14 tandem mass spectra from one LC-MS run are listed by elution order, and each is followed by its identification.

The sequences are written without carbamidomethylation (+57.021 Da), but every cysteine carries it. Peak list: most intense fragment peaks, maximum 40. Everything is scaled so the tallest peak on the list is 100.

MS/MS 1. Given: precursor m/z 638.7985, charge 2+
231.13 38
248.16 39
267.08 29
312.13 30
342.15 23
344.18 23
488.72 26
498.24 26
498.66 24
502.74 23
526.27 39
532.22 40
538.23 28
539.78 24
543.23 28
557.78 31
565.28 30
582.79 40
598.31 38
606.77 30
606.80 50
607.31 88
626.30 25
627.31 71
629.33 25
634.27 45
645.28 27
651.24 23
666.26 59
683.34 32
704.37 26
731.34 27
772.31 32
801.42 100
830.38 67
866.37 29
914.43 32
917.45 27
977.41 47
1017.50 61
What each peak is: 248.16 (y2 +TK), 683.34 (y7), 830.38 (y8 +M[Oxidation]), 977.41 (y9 +M[Oxidation]), 866.37 (b9), 731.34 (b8-CH4SO), 606.80 (parent-CH4SO^2)
Possible peptides:
1) VTVM[Oxidation]M[Oxidation]GGSAYTK (0.90)

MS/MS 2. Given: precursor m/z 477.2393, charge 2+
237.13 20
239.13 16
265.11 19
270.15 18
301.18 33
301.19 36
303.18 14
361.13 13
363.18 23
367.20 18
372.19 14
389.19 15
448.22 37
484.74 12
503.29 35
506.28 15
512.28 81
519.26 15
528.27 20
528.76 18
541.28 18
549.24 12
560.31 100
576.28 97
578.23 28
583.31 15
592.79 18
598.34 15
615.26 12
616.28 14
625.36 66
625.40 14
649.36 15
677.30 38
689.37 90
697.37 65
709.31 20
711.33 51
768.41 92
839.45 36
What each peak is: 301.19 (y3 +PGK), 448.22 (y4 +M[Oxidation]), 519.26 (y5 +A), 576.28 (y6 +G), 689.37 (y7 +I), 512.28 (y6-CH4SO), 625.36 (y7-CH4SO), 389.19 (internal IGAM[Oxidation])
Possible peptides:
1) TYIGAM[Oxidation]PGK (0.99)
Looks chimeric with: TFESEAAHGTVQR, 3+, precursor 478.23. Ions: 503.29 (y4), 560.31 (y5), 697.37 (y6), 768.41 (y7), 839.45 (y8)

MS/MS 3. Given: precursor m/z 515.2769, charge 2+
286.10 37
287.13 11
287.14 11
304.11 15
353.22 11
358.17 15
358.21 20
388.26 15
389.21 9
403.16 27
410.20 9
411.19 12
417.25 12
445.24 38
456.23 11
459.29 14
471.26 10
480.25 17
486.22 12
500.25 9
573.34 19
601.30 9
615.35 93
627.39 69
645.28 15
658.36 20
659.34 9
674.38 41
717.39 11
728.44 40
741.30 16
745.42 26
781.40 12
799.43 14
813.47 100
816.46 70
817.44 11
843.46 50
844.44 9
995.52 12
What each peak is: 417.25 (y3 +NKR), 627.39 (y5 +LP), 813.47 (y6 +W), 403.16 (b3 +SEW)
Possible peptides:
1) SEWLPNKR (0.85)
Looks chimeric with: STDLVASGPGK, 2+, precursor 516.27. Ions: 304.11 (b3), 358.21 (y4), 445.24 (y5), 615.35 (y7), 728.44 (y8), 843.46 (y9)

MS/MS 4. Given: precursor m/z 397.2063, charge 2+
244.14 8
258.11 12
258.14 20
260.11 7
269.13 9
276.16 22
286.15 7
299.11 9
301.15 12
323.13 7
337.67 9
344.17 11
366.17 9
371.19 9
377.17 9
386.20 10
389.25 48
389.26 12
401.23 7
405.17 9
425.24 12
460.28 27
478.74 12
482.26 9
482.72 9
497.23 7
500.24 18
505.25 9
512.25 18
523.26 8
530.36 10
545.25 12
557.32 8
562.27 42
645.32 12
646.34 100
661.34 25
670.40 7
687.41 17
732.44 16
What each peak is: 276.16 (y2 +EK), 389.25 (y3 +I), 460.28 (y4 +A), 646.34 (y6 +GE), 405.17 (b4), 258.14 (y2-H2O), 500.24 (b5-H2O), 258.11 (internal GEA), 371.19 (internal GEAI)
Possible peptides:
1) FGEAIEK (0.95)

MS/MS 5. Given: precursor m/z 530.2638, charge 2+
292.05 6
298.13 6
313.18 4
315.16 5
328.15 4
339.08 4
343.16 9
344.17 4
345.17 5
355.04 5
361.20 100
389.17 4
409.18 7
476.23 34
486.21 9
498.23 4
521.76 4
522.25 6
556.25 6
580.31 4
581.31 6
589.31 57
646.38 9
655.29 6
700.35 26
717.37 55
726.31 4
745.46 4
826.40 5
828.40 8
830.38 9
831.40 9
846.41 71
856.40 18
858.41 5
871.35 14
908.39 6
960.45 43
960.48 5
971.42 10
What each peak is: 361.20 (y2 +WR), 476.23 (y3 +D), 589.31 (y4 +L), 717.37 (y5 +Q), 846.41 (y6 +E), 960.45 (y7 +N), 343.16 (b3 +VNE), 344.17 (y2-NH3), 700.35 (y5-NH3), 828.40 (y6-H2O)
Possible peptides:
1) VNEQLDWR (0.99)

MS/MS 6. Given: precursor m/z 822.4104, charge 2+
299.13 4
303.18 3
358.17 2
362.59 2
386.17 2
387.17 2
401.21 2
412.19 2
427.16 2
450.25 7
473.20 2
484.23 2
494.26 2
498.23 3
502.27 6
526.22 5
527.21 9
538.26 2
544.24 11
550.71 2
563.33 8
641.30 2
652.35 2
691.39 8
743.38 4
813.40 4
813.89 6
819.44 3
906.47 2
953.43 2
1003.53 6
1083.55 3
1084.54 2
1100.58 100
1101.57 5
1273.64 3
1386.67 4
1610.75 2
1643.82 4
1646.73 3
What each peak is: 303.18 (y2 +QR), 450.25 (y3 +F), 563.33 (y4 +L), 691.39 (y5 +Q), 819.44 (y6 +Q), 906.47 (y7 +S), 1003.53 (y8 +P), 502.27 (y8^2), 1100.58 (y9 +P), 1386.67 (y12 +NGD), 743.38 (y13^2 +V), 544.24 (b6), 641.30 (b7 +P), 953.43 (b10 +PSQ), 1083.55 (y9-NH3), 412.19 (b5-NH3), 526.22 (b6-H2O), 527.21 (b6-NH3), 813.40 (parent-H2O^2), 813.89 (parent-NH3^2), 1643.82 (parent), 386.17 (internal VNGD), 538.26 (internal PPSQQ)
Possible peptides:
1) ASVNGDPPSQQLFQR (0.99)

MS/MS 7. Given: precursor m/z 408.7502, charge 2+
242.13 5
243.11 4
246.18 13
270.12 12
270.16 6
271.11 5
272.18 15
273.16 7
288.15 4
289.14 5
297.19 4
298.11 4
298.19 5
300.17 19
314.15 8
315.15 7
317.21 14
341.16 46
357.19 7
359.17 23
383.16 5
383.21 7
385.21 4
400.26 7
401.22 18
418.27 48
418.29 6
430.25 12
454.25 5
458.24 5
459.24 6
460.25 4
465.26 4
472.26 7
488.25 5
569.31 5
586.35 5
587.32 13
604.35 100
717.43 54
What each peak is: 246.18 (y2 +VK), 317.21 (y3 +A), 418.27 (y4 +T), 604.35 (y5 +W), 717.43 (y6 +L), 400.26 (y4-H2O), 587.32 (y5-NH3), 272.18 (internal LW-CO), 300.17 (internal LW), 341.16 (internal WTA-H2O), 359.17 (internal WTA), 458.24 (internal WTAV), 472.26 (internal LWTA)
Possible peptides:
1) VLWTAVK (0.99)

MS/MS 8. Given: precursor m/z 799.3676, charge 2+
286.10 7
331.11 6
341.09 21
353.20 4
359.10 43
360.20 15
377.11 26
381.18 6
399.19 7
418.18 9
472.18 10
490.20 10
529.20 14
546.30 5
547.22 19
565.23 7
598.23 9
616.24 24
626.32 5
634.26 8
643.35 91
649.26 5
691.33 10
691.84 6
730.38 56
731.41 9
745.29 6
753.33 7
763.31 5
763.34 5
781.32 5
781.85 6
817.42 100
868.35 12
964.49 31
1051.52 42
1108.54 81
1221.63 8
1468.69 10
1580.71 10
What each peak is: 360.20 (y3 +NAR), 546.30 (y5 +SV), 643.35 (y6 +P), 730.38 (y7 +S), 817.42 (y8 +S), 964.49 (y9 +F), 1051.52 (y10 +S), 1108.54 (y11 +G), 1221.63 (y12 +L), 691.33 (y13^2 +C), 1468.69 (y14 +S), 377.11 (b3 +ESC), 490.20 (b4 +L), 547.22 (b5 +G), 634.26 (b6 +S), 781.32 (b7 +F), 868.35 (b8 +S), 626.32 (y6-NH3), 359.10 (b3-H2O), 472.18 (b4-H2O), 529.20 (b5-H2O), 616.24 (b6-H2O), 763.31 (b7-H2O), 418.18 (internal SCLG)
Possible peptides:
1) ESCLGSFSSPSVNAR (0.99)

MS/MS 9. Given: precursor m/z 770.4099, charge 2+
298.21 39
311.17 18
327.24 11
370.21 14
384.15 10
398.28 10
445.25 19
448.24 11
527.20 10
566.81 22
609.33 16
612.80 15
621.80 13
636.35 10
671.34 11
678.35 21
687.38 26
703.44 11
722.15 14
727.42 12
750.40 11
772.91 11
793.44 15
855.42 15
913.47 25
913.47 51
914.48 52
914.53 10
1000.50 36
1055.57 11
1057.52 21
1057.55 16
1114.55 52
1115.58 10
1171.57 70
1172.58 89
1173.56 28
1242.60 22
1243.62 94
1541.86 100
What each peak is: 445.25 (y4), 687.38 (y6 +IE), 913.47 (y8 +PE), 1000.50 (y9 +S), 1057.52 (y10 +G), 1114.55 (y11 +G), 1171.57 (y12 +G), 1242.60 (y13 +A), 621.80 (y13^2), 678.35 (y14^2 +I), 298.21 (b3 +ALI), 448.24 (y8-H2O^2), 612.80 (y13-H2O^2), 609.33 (b8-H2O), 914.48 (y8 M+1)
Possible peptides:
1) ALIAGGGSPEIEAAQR (0.99)

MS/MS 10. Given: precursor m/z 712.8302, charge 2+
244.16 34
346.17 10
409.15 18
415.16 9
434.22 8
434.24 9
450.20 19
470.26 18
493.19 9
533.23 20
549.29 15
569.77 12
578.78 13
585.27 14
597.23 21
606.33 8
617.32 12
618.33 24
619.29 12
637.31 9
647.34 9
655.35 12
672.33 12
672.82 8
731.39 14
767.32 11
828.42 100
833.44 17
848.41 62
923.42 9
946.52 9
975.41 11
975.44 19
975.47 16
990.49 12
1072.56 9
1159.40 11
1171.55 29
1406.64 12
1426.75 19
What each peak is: 244.16 (y2 +PK), 470.26 (y4 +PE), 617.32 (y5 +F), 828.42 (y7 +PN), 975.47 (y8 +M[Oxidation]), 450.20 (b4), 597.23 (b5 +M[Oxidation]), 533.23 (b5-CH4SO), 409.15 (internal FNM[Oxidation])
Possible peptides:
1) STFNM[Oxidation]PNFPEPK (0.90)

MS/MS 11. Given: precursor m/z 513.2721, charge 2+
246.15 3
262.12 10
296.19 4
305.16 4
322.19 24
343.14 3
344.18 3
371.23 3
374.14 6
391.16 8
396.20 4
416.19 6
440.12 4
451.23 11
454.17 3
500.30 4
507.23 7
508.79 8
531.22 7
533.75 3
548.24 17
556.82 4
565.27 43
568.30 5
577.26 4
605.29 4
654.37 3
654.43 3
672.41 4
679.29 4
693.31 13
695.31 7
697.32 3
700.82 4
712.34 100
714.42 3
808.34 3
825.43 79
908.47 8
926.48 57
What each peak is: 322.19 (y2 +FR), 451.23 (y3 +E), 565.27 (y4 +N), 712.34 (y5 +F), 825.43 (y6 +L), 926.48 (y7 +T), 305.16 (y2-NH3), 548.24 (y4-NH3), 695.31 (y5-NH3), 908.47 (y7-H2O), 296.19 (b3-H2O), 262.12 (internal FN), 391.16 (internal FNE)
Possible peptides:
1) VTLFNEFR (0.99)

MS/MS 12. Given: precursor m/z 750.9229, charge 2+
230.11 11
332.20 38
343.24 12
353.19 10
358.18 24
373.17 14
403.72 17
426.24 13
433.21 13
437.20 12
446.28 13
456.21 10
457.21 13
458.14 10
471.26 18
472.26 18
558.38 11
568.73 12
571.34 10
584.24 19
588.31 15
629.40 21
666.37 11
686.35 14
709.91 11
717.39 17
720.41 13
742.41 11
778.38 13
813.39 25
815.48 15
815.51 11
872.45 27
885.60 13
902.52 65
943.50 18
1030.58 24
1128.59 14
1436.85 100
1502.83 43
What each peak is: 332.20 (y3 +GQK), 629.40 (y6 +ALL), 815.51 (y8 +SV), 902.52 (y9 +S), 1030.58 (y10 +Q), 358.18 (b3 +M[Oxidation]PL), 471.26 (b4 +L), 686.35 (b6 +QS), 872.45 (b8 +SV), 943.50 (b9 +A), 742.41 (parent-NH3^2)
Possible peptides:
1) M[Oxidation]PLLQSSVALLGQK (0.99)

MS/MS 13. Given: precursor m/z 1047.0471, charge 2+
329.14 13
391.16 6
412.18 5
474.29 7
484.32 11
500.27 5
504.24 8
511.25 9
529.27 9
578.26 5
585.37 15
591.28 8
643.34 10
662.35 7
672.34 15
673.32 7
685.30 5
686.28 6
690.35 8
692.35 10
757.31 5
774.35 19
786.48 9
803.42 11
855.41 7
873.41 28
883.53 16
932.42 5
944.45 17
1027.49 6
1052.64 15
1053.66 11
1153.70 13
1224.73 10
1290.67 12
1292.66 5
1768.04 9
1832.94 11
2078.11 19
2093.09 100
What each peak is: 474.29 (y4), 786.48 (y7 +AQL), 883.53 (y8 +P), 1290.67 (y11 +EDY), 1832.94 (y16), 504.24 (b4), 591.28 (b5 +S), 690.35 (b6 +V), 803.42 (b7 +L), 672.34 (b6-H2O), 673.32 (b6-NH3), 662.35 (a6), 2093.09 (parent), 391.16 (internal FNE)
Possible peptides:
1) IFNESVLEDYPAQLVVEK (0.90)

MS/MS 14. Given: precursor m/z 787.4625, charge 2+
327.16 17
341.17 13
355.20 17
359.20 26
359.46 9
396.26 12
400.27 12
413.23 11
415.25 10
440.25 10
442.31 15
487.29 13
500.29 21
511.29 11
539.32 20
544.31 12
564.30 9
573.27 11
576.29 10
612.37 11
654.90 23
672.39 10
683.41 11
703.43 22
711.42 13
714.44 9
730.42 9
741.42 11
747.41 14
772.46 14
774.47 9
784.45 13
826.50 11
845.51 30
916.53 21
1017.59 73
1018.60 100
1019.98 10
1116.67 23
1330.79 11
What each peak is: 703.43 (y7), 774.47 (y8 +A), 845.51 (y9 +A), 916.53 (y10 +A), 1017.59 (y11 +T), 1116.67 (y12 +V), 1330.79 (y14 +LT), 500.29 (y11-H2O^2), 440.25 (b5-H2O), 539.32 (b6-H2O), 415.25 (internal LTVT)
Possible peptides:
1) SGVLTVTAAALATAISK (0.90)

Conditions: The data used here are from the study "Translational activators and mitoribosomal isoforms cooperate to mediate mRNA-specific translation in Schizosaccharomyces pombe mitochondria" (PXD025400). Sample species: Schizosaccharomyces pombe 927. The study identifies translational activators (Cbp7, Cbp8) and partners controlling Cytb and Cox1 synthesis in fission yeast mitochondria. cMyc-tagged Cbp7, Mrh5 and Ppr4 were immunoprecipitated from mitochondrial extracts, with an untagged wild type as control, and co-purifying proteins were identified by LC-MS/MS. Anti-cMyc immunoprecipitation from mitochondria (Mg2+), short SDS-PAGE migration, Coomassie staining, in-gel trypsin digestion; nanoElute C18 Aurora column 100 min gradient, timsTOF Pro PASEF DDA, m/z 100-1700. Sample conditions: material: mitochondria; extract: anti-cMyc immunoprecipitate. Proteins were digested with trypsin. Instrument of acquisition: timsTOF Pro.